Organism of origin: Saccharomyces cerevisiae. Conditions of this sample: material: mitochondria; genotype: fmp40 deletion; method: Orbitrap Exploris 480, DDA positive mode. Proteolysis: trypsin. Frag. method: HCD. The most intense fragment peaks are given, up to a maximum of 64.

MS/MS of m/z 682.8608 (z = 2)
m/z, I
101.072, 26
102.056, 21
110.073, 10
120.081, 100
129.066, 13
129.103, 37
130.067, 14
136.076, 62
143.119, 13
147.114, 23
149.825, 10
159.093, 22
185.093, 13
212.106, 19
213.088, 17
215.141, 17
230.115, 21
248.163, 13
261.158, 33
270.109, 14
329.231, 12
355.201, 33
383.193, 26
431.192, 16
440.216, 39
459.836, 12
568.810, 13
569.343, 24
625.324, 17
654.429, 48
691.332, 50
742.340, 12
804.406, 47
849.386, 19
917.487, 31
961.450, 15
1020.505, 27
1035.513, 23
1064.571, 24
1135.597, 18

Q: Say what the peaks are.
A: 147.114 -> y1, 261.158 -> y3, 691.332 -> y7, 804.406 -> y8, 1064.571 -> y10, 1135.597 -> y11, 230.115 -> b2, 129.103 -> y1-H2O, 212.106 -> b2-H2O, 213.088 -> b2-NH3, 431.192 -> b4-NH3, 101.072 -> a1, 120.081 -> imm F

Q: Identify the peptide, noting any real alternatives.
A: QTAFLLSDLDGGK (99%)

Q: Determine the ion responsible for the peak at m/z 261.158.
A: m/z 261.158 is assigned as y3, that is, the last 3 residues (GGK), charge 1+.

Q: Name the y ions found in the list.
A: y1, y3, y7, y8, y10 and y11.

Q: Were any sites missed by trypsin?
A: Missed sites: 0.

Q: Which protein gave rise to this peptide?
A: Probable phospholipase YOR022C, mitochondrial (YOR022C, Q12204), residues 194 to 206.